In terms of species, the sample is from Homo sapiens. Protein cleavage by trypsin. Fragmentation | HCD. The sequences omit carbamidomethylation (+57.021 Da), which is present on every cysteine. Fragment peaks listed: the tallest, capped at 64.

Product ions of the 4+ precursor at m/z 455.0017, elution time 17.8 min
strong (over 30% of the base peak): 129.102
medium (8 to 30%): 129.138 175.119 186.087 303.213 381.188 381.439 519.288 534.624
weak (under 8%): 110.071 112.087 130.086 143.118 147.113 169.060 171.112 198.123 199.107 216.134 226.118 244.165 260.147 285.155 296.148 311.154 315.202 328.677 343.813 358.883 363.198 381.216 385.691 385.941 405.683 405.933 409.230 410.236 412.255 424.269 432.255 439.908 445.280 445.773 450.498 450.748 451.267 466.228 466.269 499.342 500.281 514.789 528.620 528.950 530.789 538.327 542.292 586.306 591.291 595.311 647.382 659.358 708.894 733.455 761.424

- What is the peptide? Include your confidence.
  {"SKGQVKEEGINKSEKR": "98%"}

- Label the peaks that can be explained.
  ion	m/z
y1 +R	175.119
y2 +K	303.213
y3 +E	432.255
y4 +S	519.288
y4++	260.147
y5 +K	647.382
y6 +N	761.424
y6++	381.216
y8++ +GI	466.269
y9++ +E	530.789
y10++ +E	595.311
y11++ +K	659.358
y11+++	439.908
y12++ +V	708.894
y14+++ +GQ	534.624
b2 +SK	216.134
b5 +GQV	500.281
y10-H2O++	586.306
b2-H2O	198.123
b2-NH3	199.107
parent-H2O++++	450.498
parent-NH3++++	450.748
internal GQV	285.155
immonium R-NH3	112.087

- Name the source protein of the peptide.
  Poly [ADP-ribose] polymerase 1 (PARP1, P09874), residues 507 to 522.